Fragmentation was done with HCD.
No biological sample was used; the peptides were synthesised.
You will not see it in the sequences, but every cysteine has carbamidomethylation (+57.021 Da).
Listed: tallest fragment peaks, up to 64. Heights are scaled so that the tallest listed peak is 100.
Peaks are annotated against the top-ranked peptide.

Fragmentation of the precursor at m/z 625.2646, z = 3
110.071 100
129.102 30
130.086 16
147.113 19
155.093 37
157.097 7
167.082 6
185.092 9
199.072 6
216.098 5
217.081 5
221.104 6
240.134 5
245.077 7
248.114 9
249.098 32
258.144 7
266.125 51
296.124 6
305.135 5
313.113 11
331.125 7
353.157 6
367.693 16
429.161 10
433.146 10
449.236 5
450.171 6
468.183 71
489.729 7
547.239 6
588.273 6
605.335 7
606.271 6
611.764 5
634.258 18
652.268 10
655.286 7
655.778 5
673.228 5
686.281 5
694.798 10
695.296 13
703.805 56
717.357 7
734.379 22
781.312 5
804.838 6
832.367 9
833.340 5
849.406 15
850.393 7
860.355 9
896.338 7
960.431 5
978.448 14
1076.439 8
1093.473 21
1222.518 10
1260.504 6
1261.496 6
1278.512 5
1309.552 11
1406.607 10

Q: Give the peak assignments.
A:
mz,ion
110.071,immonium H
468.183,b4
703.805,y12²⁺
266.125,b2
249.098,b2-NH3
129.102,y1-H2O
734.379,y6
1093.473,y9
147.113,y1
634.258,b6-H2O
367.693,y6²⁺
130.086,y1-NH3
849.406,y7
978.448,y8
695.296,y12-NH3²⁺
1309.552,y11
313.113,QSD-H2O internal
1406.607,y12
1222.518,y10
429.161,DPSE internal
652.268,b6
694.798,y12-H2O²⁺
248.114,b2-H2O
860.355,y15-NH3²⁺
185.092,PS internal
258.144,y2-NH3
717.357,y6-NH3
157.097,PS-CO internal
331.125,QSD internal
605.335,y5
896.338,b8
489.729,y8²⁺
245.077,ED internal
199.072,SE-H2O internal
167.082,PS-H2O internal
804.838,y14²⁺
353.157,b3
450.171,b4-H2O
547.239,y9²⁺
217.081,SE internal
673.228,PSEDED internal
449.236,y4
611.764,y10²⁺
781.312,b7
216.098,QS internal
960.431,y8-H2O

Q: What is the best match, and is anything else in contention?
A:
- HQSDPSEDEDERSSQK - 0.99

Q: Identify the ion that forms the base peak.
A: m/z 110.071, ion immonium H, the immonium ion of histidine.

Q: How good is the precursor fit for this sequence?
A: Calculated m/z: 625.2647; error: -0.1 ppm.